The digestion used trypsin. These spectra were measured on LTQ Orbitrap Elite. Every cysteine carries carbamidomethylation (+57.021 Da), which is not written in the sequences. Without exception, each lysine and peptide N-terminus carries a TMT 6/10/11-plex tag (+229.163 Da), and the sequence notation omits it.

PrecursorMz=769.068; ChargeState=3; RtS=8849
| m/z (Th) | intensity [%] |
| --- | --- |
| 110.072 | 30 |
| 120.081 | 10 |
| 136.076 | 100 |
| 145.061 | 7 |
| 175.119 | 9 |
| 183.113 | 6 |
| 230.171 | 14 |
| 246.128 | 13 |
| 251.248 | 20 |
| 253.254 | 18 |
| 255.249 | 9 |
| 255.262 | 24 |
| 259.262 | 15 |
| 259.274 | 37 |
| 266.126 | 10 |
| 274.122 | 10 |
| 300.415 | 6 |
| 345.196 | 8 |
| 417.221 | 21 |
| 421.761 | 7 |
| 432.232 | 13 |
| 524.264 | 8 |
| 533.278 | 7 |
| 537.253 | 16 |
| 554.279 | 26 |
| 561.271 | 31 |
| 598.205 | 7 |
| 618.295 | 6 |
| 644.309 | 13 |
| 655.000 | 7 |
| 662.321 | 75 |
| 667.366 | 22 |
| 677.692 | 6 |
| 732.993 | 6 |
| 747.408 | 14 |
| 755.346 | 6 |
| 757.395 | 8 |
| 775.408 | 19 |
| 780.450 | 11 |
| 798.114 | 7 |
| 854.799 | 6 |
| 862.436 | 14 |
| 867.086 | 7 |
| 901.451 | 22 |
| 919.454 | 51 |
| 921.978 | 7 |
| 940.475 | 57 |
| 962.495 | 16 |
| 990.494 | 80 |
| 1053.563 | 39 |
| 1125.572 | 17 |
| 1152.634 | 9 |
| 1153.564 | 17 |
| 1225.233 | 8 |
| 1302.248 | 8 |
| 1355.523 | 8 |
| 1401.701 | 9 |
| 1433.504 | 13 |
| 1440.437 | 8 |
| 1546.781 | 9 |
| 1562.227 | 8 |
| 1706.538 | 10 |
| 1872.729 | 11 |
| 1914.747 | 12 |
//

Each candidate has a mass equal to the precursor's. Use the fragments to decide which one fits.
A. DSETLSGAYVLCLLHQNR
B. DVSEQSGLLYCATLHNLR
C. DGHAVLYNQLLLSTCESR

A, which is DSETLSGAYVLCLLHQNR. Number of matched b and y ions: 17 for A, 2 for B and 2 for C.

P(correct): 99%
Fragment annotation: y1 = 175.12, y3 = 417.22, y4 = 554.28, y5 = 667.37, y6 = 780.45, y7 = 940.48, y8 = 1053.56, y9 = 1152.63, b1 = 345.20, b2 = 432.23, b3 = 561.27, b4 = 662.32, b5 = 775.41, b6 = 862.44, b7 = 919.45, b8 = 990.49, b9 = 1153.56, y4-NH3 = 537.25, b4-H2O = 644.31, b5-H2O = 757.40, b7-H2O = 901.45, a3 = 533.28, a5 = 747.41, a8 = 962.50, internal-SG = 145.06, internal-LC-CO = 246.13, internal-HQ = 266.13, internal-LC = 274.12, internal-CLLH = 524.26, imm. H = 110.07, imm. Y = 136.08, cleaved tag = 230.17